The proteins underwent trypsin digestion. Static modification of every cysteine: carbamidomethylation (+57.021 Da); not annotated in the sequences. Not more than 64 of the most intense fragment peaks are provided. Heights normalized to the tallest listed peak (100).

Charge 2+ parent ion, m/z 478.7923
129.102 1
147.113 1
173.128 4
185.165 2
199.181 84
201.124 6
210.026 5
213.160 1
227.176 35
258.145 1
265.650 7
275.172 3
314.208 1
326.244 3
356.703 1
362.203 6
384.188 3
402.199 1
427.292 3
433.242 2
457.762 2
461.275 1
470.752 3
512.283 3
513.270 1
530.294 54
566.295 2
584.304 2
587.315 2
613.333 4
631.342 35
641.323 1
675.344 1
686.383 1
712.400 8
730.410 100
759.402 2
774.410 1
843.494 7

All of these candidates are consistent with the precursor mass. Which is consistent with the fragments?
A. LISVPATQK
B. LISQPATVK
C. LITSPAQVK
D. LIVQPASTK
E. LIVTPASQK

E, i.e. LIVTPASQK. For the b and y ions, the match counts are 6 for A, 5 for B, 4 for C, 6 for D and 12 for E.

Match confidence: very high
Matched peaks: 129.102 y1-H2O, 147.113 y1, 173.128 int. VT-CO, 185.165 int. IV-CO, 199.181 a2, 201.124 int. VT, 213.160 int. IV, 227.176 b2, 258.145 y2-NH3, 265.650 y5 2+, 275.172 y2, 314.208 int. IVT, 326.244 b3, 356.703 y7-H2O 2+, 362.203 y3, 384.188 int. PASQ, 427.292 b4, 433.242 y4, 512.283 y5-H2O, 513.270 y5-NH3, 530.294 y5, 613.333 y6-H2O, 631.342 y6, 712.400 y7-H2O, 730.410 y7, 843.494 y8